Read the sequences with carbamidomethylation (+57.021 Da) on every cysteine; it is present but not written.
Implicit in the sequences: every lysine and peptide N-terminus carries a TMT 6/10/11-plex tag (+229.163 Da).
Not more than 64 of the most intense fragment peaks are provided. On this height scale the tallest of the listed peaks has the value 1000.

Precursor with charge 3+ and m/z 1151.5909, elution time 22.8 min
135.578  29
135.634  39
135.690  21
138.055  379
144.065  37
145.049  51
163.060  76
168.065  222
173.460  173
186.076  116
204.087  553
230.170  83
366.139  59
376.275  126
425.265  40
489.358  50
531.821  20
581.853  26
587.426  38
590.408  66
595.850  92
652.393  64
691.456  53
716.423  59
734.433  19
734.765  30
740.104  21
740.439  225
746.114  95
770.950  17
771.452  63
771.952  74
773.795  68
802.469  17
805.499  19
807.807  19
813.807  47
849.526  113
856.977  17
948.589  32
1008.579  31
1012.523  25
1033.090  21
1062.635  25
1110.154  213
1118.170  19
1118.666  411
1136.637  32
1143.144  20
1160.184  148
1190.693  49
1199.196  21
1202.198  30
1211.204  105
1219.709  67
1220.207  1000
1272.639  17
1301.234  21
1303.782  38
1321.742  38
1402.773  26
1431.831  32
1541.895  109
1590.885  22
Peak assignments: y1 at 376.275; y2 at 489.358; y3 at 590.408; y4 at 691.456; y5 at 805.499; b1 at 587.426; b3 at 849.526; b3++ at 425.265; b4 at 948.589; b5 at 1062.635; b5++ at 531.821; b6 at 1190.693; b6++ at 595.850; b7 at 1303.782; b7++ at 652.393; b8 at 1431.831; b8++ at 716.423; HexNAc fragment oxonium at 138.055; HexNAc fragment oxonium at 144.065; HexNAc-2H2O oxonium at 168.065; HexNAc-H2O oxonium at 186.076; HexNAc oxonium at 204.087; HexHexNAc oxonium at 366.139; Y0+++ at 746.114; Y1+++ at 813.807; Y0++ at 1118.666; Y1++ at 1220.207; Y2++ at 1321.742; Y3++ at 1402.773; whole tag at 230.170
Candidate sequences:
1. KFDVNQLQN(+1216.42)TTIK | 90%
Chemical formula: C138[13C]12H249N24[15N]3O63 | Protein: Angiotensin-converting enzyme (ACE, P12821) | Protein positions: 706-718 | Order taken from the database: F2-D3

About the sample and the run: The sample was prepared from Homo sapiens. Protease for the digest: trypsin. Acquisition details: instrument Orbitrap Fusion, fragmentation HCD.